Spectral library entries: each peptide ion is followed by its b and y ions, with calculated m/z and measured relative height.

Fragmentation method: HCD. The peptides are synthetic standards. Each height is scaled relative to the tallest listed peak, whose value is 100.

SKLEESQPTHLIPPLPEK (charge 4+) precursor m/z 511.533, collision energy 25
147.113   8 y_1
187.108   6 y_3 2+
216.134   7 b_2
276.155   3 y_2
294.155   4 b_5 2+
329.218   2 b_3
337.671   3 b_6 2+
340.703   55 y_6 2+
373.208   57 y_3
401.701   6 b_7 2+
414.580   2 y_11 3+
455.245   5 b_12 3+
458.261   8 b_4
486.292   5 y_4
487.596   11 b_13 3+
522.316   9 y_9 2+
569.280   13 b_10 2+
572.840   2 y_10 2+
583.345   27 y_5
587.304   15 b_5
621.366   100 y_11 2+
625.822   57 b_11 2+
680.398   57 y_6
682.364   98 b_12 2+
685.396   2 y_12 2+
728.912   4 y_13 2+
730.891   18 b_13 2+
779.417   2 b_14 2+
793.482   6 y_7
802.394   3 b_7
906.566   3 y_8

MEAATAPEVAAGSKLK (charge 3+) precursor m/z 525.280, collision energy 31
147.113   40 y_1
260.197   8 y_2
261.090   70 b_2
302.195   4 y_6 2+
332.127   30 b_3
337.713   9 y_7 2+
387.248   6 y_8 2+
388.292   5 y_3
403.165   3 b_4
500.295   100 y_10 2+
532.345   34 y_5
535.814   24 y_11 2+
575.249   26 b_6
586.338   19 y_12 2+
603.382   52 y_6
621.856   16 y_13 2+
657.375   38 y_14 2+
674.420   66 y_7
721.896   9 y_15 2+
773.488   28 y_8
801.345   17 b_8
902.531   13 y_9
999.583   96 y_10
1070.620   11 y_11
1171.668   4 y_12

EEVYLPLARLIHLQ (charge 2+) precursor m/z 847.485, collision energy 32
259.092   29 b_2
358.161   39 b_3
397.219   15 y_3
521.224   15 b_4
530.835   20 y_9 2+
587.377   7 y_10 2+
717.909   9 b_12 2+
718.443   8 y_12 2+
1060.663   100 y_9
1173.747   13 y_10
1297.751   15 b_11
1336.810   18 y_11

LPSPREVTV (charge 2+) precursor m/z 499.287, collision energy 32
118.086   13 y_1
211.144   14 b_2
219.134   18 y_2
298.176   4 b_3
350.703   3 y_6 2+
390.224   2 b_7 2+
440.748   2 b_8 2+
442.745   100 y_8 2+
603.346   3 y_5
680.373   3 b_6
700.399   74 y_6
779.441   9 b_7
787.431   87 y_7
880.489   8 b_8
884.484   63 y_8

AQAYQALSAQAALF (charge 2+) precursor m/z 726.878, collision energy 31
136.074   14 Y immonium
166.086   35 y_1
200.103   100 b_2
271.140   72 b_3
279.170   88 y_2
434.203   33 b_4
549.303   10 y_5
562.262   25 b_5
633.299   33 b_6
746.383   48 b_7
833.415   31 b_8
904.452   35 b_9
1032.511   23 b_10
1103.548   19 b_11
1174.585   19 b_12

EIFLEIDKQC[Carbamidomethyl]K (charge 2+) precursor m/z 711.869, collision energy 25
147.113   8 y_1
243.134   40 b_2
307.143   15 y_2
390.202   47 b_3
435.202   9 y_3
460.729   5 y_7 2+
503.286   12 b_4
517.271   18 y_8 2+
563.297   29 y_4
590.805   100 y_9 2+
632.329   16 b_5
638.816   1 b_10 2+
647.347   13 y_10 2+
678.324   29 y_5
745.413   6 b_6
791.408   39 y_6
860.440   7 b_7
920.451   52 y_7
988.535   2 b_8
1033.535   31 y_8
1116.594   5 b_9
1180.603   27 y_9
1276.624   4 b_10

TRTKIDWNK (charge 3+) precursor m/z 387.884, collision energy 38
147.113   58 y_1
258.156   47 b_2
261.156   53 y_2
300.695   11 b_5 2+
358.208   17 b_6 2+
359.204   22 b_3
447.235   18 y_3
487.299   100 b_4
562.262   24 y_4
600.383   10 b_5
715.410   44 b_6

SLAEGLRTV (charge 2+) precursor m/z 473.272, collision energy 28
201.123   36 b_2
219.134   1 y_2
272.160   10 b_3
364.208   1 b_7 2+
373.214   4 y_7 2+
375.235   4 y_3
401.203   1 b_4
488.319   4 y_4
545.341   37 y_5
674.383   36 y_6
727.410   4 b_7
745.420   100 y_7
858.504   1 y_8

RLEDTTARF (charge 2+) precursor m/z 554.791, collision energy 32
166.086   18 y_1
399.235   9 b_3
472.251   55 b_8 2+
514.262   100 b_4
595.320   91 y_5
615.310   9 b_5
710.347   18 y_6
716.357   18 b_6
787.394   27 b_7
839.389   18 y_7
952.473   27 y_8

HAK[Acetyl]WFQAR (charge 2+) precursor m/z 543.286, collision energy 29
175.119   11 y_1
209.103   78 b_2
246.156   4 y_2
356.682   2 b_5 2+
374.215   7 y_3
379.209   15 b_3
439.238   2 y_6 2+
474.756   2 y_7 2+
521.283   19 y_4
565.288   5 b_4
707.362   52 y_5
712.357   5 b_5
840.415   5 b_6
877.468   100 y_6
911.452   4 b_7
948.505   86 y_7

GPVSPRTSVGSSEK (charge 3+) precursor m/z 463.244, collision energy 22
155.081   23 b_2
254.150   9 b_3
341.182   4 b_4
441.246   1 b_9 2+
507.241   3 y_5
524.275   30 y_10 2+
567.791   100 y_11 2+
617.325   85 y_12 2+